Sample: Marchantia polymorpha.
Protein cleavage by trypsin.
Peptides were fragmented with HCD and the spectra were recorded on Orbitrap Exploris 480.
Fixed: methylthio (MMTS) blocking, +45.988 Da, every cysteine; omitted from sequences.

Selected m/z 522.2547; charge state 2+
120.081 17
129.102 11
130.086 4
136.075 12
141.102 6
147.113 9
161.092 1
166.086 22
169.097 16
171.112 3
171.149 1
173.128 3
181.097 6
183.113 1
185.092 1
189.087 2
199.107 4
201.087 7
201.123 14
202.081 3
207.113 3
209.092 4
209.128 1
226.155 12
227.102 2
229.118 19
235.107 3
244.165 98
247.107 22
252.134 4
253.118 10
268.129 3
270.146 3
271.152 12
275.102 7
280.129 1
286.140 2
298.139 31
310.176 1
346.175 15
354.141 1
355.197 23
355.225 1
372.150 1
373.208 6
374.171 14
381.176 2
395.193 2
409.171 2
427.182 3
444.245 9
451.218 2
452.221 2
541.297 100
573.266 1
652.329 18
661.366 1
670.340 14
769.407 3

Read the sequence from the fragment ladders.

A neutral mass of 1042.495 Da follows from the precursor at m/z 522.2547 with charge 2+.

y series, reading in from the C-terminus, initial value water plus a proton (19.018):
y1 147.113: +128.095 = K
y2 244.165: +97.052 = P
y3 373.208: +129.043 = E
y4 444.245: +71.037 = A
y5 541.297: +97.052 = P
y6 670.340: +129.043 = E
y7 769.407: +99.067 = V
Last y ion to MH+: 274.10 = unidentified residues

The b ladder begins at 1.007 (a proton) and is read from the N-terminus:
b? 275.102: +274.095 = unidentified residues
b? 374.171: +99.069 = V

What the steps support is [gap 274.095]VEPAEPK; they leave the rest open.

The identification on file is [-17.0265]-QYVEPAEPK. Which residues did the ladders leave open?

[-17.0265]-QY accounts for the 274.095 gap (calc. 274.095).
Calculated mass 1042.497 Da; observed 1042.495 Da.

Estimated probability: 0.99
Annotated peaks:
y1-18: 129.10
y1-17: 130.09
imm Y: 136.08
int(PA-28): 141.10
y1: 147.11
int(PA): 169.10
int(EP-28): 199.11
int(AE): 201.09
int(VE-28): 201.12
int(EP-18): 209.09
y2-18: 226.16
int(EP): 227.10
int(VE): 229.12
y2: 244.17
a2: 247.11
y5(2+): 271.15
b2: 275.10
int(EPA-18): 280.13
int(EPA): 298.14
a3: 346.18
y3-18: 355.20
y3: 373.21
b3: 374.17
int(PAEP): 395.19
int(EPAE): 427.18
y4: 444.25
y5: 541.30
y6-18: 652.33
y6: 670.34
y7: 769.41